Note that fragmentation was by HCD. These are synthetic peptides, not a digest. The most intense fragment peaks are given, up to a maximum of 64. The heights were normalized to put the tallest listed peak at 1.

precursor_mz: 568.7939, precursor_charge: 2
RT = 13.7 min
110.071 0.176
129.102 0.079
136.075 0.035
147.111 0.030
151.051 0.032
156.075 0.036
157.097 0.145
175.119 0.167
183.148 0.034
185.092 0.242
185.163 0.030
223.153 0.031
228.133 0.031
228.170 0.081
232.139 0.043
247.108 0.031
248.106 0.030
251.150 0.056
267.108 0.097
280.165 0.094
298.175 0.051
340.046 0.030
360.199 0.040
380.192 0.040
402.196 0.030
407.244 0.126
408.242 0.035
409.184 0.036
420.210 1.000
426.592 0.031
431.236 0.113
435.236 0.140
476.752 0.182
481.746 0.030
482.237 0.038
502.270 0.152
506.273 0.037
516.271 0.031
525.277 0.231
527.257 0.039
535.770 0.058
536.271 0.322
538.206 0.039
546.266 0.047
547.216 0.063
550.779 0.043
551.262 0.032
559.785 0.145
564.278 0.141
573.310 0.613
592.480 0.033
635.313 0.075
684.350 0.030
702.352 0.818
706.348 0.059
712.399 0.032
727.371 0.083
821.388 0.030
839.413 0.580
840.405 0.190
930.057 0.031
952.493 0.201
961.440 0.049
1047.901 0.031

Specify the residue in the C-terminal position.
The residue is arginine (R).

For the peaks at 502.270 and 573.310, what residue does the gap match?
The residue mass of alanine (A) is 71.037, which matches the gap of 71.040.

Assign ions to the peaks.
420.210	y8++
702.352	y7
573.310	y6
839.413	y8
185.092	b2
525.277	y10++
952.493	y9
476.752	y9++
110.071	imm. H
175.119	y1
502.270	y5
157.097	a2
559.785	p-H2O++
564.278	b5
435.236	b4
431.236	y4
267.108	int HE
280.165	b3-H2O
635.313	b6
706.348	b7
251.150	int LH
298.175	b3
546.266	b5-H2O
232.139	y2
360.199	y3
380.192	b8-H2O++
409.184	int HEAA
223.153	int LH-CO
516.271	y10-H2O++

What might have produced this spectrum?
SPLHEAAAQGR
Confidence: 99%
Lower-ranked matches: none

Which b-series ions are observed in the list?
b2, b3, b4, b5, b6 and b7.

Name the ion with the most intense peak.
The annotation at m/z 420.210 is y8++, which stands for the last 8 residues (HEAAAQGR), charge 2+.

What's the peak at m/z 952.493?
The peak at m/z 952.493 belongs to y9, i.e. the last 9 residues (LHEAAAQGR), charge 1+.